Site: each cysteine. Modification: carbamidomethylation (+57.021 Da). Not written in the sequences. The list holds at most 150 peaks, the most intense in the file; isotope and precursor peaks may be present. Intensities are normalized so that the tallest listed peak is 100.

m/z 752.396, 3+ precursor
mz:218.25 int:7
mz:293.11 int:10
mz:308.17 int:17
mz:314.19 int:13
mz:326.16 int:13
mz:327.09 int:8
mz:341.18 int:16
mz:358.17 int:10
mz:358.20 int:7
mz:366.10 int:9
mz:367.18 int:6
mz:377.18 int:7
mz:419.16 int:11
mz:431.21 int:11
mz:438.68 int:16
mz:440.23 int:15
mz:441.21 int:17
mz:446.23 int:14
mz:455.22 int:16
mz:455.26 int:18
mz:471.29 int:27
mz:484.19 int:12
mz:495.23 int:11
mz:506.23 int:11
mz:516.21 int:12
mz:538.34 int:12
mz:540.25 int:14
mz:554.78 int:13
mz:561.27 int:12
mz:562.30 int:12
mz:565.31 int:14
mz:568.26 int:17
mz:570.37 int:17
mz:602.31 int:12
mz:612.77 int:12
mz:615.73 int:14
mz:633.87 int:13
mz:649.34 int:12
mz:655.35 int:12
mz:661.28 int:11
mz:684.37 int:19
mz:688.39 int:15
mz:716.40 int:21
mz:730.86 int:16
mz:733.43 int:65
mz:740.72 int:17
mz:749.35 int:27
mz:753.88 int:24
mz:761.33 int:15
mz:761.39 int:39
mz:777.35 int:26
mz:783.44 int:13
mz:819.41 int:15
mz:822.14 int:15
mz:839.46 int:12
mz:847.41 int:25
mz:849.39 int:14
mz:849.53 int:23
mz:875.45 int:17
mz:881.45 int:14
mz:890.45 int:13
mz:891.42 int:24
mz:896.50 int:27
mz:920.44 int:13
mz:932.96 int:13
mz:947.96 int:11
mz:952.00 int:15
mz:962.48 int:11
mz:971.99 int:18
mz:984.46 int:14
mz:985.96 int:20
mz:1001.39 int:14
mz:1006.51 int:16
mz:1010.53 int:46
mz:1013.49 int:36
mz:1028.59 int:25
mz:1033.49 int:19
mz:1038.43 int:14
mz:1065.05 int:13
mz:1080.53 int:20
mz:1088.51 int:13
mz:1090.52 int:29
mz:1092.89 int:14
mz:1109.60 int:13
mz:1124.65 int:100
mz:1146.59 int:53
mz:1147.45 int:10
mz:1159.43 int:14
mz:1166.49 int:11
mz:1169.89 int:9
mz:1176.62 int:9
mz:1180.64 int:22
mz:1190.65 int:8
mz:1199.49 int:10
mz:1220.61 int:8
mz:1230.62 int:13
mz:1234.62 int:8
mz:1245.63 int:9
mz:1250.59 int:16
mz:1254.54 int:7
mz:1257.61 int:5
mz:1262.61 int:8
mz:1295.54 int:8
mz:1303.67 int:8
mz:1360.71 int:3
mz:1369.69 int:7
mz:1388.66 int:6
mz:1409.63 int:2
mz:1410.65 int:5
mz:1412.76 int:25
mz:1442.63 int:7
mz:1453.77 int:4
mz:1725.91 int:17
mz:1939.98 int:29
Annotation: y3 +NPK at 358.20 | y4 +L at 471.29 | y5 +V at 570.37 | y6 +Y at 733.43 | y7 +Y at 896.50 | y8 +N at 1010.53 | y9 +V at 1109.60 | y10 +A at 1180.64 | y11(2+) +E at 655.35 | b8 at 684.37 | b9 +V at 783.44 | b12 +YEA at 1146.59 | b13 +V at 1245.63 | b19(2+) at 1006.51 | y3-NH3 at 341.18 | y6-NH3 at 716.40 | y7-NH3(2+) at 440.23 | internal VNY at 377.18 | internal VNYY at 540.25
Assignment: GKPSISGGVYEAVNYYVLNPK (confident, 99%)
Chemical formula: C104H159N25O31; Theoretical neutral mass: 2254.1634 Da; Protein match: Dynein axonemal heavy chain 1 (Dnah1, E9Q8T7); Neutral mass: 2254.166 Da; Stretches of unproven order: G1-G8, P20-K21

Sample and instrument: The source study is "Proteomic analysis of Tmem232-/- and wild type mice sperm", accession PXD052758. The sample is from Mus musculus. Sample details: material: sperm from caudal epididymis; time: 8 weeks old; multiplexed genotypes: Tmem232 knockout and wild type. The protease used was trypsin. The instrument used was timsTOF Pro. Fragment peaks have been charge-reduced to 1+ wherever their charge could be determined.